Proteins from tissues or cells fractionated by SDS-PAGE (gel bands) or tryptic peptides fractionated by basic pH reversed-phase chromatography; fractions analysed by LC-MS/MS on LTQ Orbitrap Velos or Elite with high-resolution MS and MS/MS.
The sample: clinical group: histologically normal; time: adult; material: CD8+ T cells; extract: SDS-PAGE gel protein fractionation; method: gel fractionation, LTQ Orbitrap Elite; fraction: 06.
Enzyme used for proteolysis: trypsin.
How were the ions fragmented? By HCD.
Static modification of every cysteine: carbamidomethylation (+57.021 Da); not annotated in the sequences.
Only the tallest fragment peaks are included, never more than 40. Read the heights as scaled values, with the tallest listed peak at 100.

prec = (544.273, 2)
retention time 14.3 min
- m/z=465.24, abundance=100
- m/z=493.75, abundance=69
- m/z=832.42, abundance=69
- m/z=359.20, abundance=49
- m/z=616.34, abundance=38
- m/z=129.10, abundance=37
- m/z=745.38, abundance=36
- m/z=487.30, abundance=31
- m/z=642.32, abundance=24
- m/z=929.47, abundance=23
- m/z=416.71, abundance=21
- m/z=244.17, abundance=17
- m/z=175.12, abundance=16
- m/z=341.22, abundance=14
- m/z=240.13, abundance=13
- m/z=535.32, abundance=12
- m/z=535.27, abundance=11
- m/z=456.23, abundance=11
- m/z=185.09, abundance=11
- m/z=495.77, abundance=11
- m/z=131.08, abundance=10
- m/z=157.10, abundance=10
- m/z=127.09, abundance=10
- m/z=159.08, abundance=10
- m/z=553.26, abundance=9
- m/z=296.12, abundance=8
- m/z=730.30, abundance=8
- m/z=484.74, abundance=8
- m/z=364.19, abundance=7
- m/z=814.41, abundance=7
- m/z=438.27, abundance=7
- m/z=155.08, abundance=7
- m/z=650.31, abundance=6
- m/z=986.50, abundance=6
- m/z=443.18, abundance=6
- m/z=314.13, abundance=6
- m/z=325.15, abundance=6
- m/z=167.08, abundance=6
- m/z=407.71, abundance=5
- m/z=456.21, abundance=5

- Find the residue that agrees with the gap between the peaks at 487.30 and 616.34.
  The gap is 129.04, which matches glutamate (E), residue mass 129.04.

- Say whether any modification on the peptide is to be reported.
  The answer is no.

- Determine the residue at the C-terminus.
  That is arginine (R).

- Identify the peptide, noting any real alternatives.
  TGPSEEKPSR, probability 0.99

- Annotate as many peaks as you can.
  int(GP-CO)	127.09
a2	131.08
int(GP)	155.08
int(PS-CO)	157.10
b2	159.08
int(PS-H2O)	167.08
y1	175.12
int(PS)	185.09
int(PSE-H2O)	296.12
int(PSE)	314.13
b4-H2O	325.15
y3	359.20
y6-H2O²⁺	364.19
y7-H2O²⁺	407.71
y7²⁺	416.71
int(PSEE)	443.18
y8-H2O²⁺	456.23
y8²⁺	465.24
y9-H2O²⁺	484.74
y4	487.30
y9²⁺	493.75
precursor-H2O²⁺	535.27
y5	616.34
y6	745.38
y7-H2O	814.41
y7	832.42
y8	929.47
y9	986.50

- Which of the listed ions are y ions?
  y1, y3, y4, y5, y6, y7, y8 and y9.

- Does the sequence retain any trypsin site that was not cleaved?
  Zero.